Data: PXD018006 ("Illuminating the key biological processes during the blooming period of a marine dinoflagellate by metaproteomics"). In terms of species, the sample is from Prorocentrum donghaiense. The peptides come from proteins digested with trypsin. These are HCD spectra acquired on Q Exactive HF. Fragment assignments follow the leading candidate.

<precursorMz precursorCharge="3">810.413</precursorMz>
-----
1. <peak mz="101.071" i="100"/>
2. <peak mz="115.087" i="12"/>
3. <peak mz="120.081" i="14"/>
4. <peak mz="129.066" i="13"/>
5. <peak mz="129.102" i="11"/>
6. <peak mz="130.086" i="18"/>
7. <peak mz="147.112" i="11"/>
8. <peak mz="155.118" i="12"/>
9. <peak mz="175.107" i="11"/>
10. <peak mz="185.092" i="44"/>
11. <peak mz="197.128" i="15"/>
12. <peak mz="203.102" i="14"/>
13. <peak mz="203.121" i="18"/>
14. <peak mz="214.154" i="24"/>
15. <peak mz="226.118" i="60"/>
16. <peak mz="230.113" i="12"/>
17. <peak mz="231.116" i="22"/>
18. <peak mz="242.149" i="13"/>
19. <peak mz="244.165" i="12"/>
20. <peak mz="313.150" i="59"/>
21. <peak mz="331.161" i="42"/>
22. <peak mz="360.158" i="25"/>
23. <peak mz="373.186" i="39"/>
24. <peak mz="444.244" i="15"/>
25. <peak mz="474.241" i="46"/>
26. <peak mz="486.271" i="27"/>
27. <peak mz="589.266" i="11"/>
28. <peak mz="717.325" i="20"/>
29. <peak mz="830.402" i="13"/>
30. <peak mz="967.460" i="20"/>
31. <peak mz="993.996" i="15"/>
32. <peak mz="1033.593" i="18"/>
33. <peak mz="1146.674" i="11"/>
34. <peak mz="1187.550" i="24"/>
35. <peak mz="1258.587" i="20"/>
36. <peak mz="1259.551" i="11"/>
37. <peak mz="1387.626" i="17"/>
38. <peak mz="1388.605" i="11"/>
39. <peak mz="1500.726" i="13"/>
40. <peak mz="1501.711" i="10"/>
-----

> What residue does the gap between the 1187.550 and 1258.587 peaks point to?
The step is 71.037; alanine (A) has residue mass 71.037 and matches it.

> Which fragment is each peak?
474.241,y4
589.266,y5
717.325,y6
830.402,y7
967.460,y8
1187.550,y10
1258.587,y11
1387.626,y12
1500.726,y13
203.102,b2
331.161,b3
444.244,b4
185.092,b2-H2O
313.150,b3-H2O
175.107,a2
129.066,int AG
214.154,int QL-CO
226.118,int PQ
230.113,int TQ
242.149,int QL
373.186,int PQF
486.271,int LPQF
101.071,Imm-Q
120.081,Imm-F

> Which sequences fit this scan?
#1 TTQLPQFLLEAGYHIQDGQNR (confidence 0.99)